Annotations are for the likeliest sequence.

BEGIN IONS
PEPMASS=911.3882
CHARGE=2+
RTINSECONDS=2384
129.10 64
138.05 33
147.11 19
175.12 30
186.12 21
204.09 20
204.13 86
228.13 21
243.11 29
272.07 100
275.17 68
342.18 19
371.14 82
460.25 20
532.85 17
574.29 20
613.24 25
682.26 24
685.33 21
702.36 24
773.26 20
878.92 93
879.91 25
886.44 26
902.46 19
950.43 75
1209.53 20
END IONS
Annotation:
ion	m/z
y1-18	129.10
y1	147.11
y2-18	186.12
y2	204.13
internal VQ	228.13
internal QN	243.11
b2	272.07
y3	275.17
internal VQN	342.18
b3	371.14
y5	460.25
y6	574.29
b5	613.24
b6	773.26
y9	950.43
y11	1209.53
Best match: C(cam)Q(-nh3)VQNC(cam)VTM(ox)QNNAAGK
Conf.: 0.75
Not ruled out: none of these [0.25]
Precursor neutral mass: 1820.762 Da

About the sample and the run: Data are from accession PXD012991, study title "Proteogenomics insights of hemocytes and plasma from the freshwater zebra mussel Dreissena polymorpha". Biological source: Dreissena polymorpha. The proteins were cleaved with trypsin. The instrument was Q Exactive.